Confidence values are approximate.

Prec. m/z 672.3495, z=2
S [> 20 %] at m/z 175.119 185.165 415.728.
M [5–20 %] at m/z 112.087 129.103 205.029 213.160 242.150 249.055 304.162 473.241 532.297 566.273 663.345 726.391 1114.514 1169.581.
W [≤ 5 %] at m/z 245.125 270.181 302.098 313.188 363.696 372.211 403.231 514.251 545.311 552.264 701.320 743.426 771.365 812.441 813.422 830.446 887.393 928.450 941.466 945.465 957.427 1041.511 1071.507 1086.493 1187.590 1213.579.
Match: IVGEDSPSRLDR
ID confidence: 0.99
Mods: none
Calculated monoisotopic mass: 1342.6841 Da
Precursor error: +0.3 ppm
Intensity explained: 81%
Protein: Nuclear receptor corepressor 2 (Ncor2, Q9WU42)
Position in protein: 1215-1226
Protein's organism: Mus musculus
Observed mass: 1342.684 Da
Fragment annotation: 112.09 -> imm(R-NH3); 175.12 -> y1+; 185.17 -> a2+; 213.16 -> b2+; 270.18 -> b3+; 302.10 -> internal-GED; 363.70 -> y6-NH3++; 372.21 -> y6++; 403.23 -> y3+; 415.73 -> y7++; 473.24 -> y8++; 514.25 -> b5+; 566.27 -> y10++; 663.35 -> precursor-H2O++; 726.39 -> y6-NH3+; 812.44 -> y7-H2O+; 813.42 -> y7-NH3+; 830.45 -> y7+; 928.45 -> y8-NH3+; 941.47 -> b9+; 1114.51 -> y10-NH3+; 1169.58 -> b11+; 1213.58 -> y11-NH3+

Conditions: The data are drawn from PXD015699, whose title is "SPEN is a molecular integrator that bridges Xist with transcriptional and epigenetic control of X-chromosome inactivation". Sample origin: Mus musculus. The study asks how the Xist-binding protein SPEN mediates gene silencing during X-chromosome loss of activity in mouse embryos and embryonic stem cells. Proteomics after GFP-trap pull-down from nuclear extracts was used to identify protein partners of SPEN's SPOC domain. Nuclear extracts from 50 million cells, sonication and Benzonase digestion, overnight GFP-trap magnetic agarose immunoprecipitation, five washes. Sample conditions: material: nuclear extract; extract: GFP-trap immunoprecipitate. Digestion was done with trypsin. Acquisition details: instrument Q Exactive HF-X, fragmentation HCD.